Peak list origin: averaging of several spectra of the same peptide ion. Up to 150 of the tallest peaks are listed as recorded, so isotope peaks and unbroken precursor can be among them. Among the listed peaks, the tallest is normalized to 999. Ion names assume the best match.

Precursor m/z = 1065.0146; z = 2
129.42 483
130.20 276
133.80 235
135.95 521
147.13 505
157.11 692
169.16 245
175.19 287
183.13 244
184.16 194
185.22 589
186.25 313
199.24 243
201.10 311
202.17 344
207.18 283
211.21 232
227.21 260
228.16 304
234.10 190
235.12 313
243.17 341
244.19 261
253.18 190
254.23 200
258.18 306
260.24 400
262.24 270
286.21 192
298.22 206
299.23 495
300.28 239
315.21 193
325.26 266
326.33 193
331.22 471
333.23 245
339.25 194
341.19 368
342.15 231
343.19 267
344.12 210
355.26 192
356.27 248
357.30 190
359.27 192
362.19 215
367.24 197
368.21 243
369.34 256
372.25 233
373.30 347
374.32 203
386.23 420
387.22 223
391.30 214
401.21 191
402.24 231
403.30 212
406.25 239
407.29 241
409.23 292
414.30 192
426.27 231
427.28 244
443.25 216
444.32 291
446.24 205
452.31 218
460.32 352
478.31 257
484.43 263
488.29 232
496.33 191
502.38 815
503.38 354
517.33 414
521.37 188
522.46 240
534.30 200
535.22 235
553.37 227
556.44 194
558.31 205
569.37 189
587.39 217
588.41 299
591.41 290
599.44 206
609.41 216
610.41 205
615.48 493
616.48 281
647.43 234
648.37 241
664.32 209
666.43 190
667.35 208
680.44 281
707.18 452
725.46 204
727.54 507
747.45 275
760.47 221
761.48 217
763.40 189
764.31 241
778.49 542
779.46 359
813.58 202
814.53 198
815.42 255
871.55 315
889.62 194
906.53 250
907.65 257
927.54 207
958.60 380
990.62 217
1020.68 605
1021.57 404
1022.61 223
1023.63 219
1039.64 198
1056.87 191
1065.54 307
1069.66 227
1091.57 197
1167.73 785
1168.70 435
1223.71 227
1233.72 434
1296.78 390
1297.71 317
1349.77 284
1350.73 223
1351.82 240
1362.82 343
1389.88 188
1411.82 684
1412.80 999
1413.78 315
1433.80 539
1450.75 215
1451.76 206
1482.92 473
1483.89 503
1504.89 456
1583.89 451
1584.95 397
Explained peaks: 502.38: y(4) | 1167.73: y(9) | 157.11: a(2) | 1411.82: y(11) | 1020.68: y(8) | 185.22: b(2) | 778.49: y(6) | 147.13: y(1) | 1483.89: y(12) 13C | 299.23: b(3) | 615.48: y(5) | 1482.92: y(12) | 1583.89: y(13) | 1168.70: y(9) 13C | 386.23: b(4) | 1021.57: y(8) 13C | 260.24: y(2) | 1584.95: y(13) 13C | 1296.78: y(10) | 503.38: y(4) 13C | 373.30: y(3) | 1297.71: y(10) 13C | 484.43: y(4)-H2O | 369.34: b(4)-NH3 | 815.42: b(8)-H2O | 906.53: y(7) | 368.21: b(4)-H2O | 647.43: b(6) | 1091.57: b(10)-H2O | 889.62: y(7)-NH3
Sequence: AINSC(+57.02)TADEFNQYIELIK - 99%
Mods: carbamidomethylation on C5; Elemental formula: C93H145N23O32S

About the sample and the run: The sample is from Zea mays. How were the ions fragmented? By HCD. Low-resolution MS/MS; allow 0.5 m/z on fragment masses.